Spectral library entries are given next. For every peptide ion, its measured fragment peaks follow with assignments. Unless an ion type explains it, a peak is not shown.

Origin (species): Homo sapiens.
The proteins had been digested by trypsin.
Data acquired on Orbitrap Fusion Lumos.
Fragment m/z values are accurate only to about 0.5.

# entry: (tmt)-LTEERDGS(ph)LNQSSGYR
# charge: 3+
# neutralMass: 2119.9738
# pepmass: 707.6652
# m/z	Intensity	label
315.4	0.03	a1
343.4	0.07	b1
395.4	0.04	y3
430.0	0.08	b5 2+
444.5	0.07	b2
482.5	0.08	y4
487.5	0.35	b6 2+
516.1	0.07	b7 2+
545.5	0.08	a3
550.6	0.39	b8-H3PO4 2+
555.5	0.05	b3-H2O
569.4	0.14	y5
573.6	0.75	b3
607.0	0.13	b9-H3PO4 2+
661.5	0.34	y12-H3PO4 2+
726.1	1.00	y13-H3PO4 2+
728.1	0.12	b11-H3PO4 2+
766.1	0.08	y13-H2O 2+
771.8	0.08	b12-H3PO4 2+
775.0	0.06	y13 2+
777.0	0.07	b11 2+
811.7	0.17	y7
841.3	0.15	y15-H3PO4 2+
843.6	0.16	b14-H3PO4 2+
925.4	0.51	b15-H3PO4 2+
974.1	0.05	b15 2+
1050.6	0.14	y10-H3PO4
1051.7	0.02	y10-H3PO4 isotope
//
Assignment confidence: firm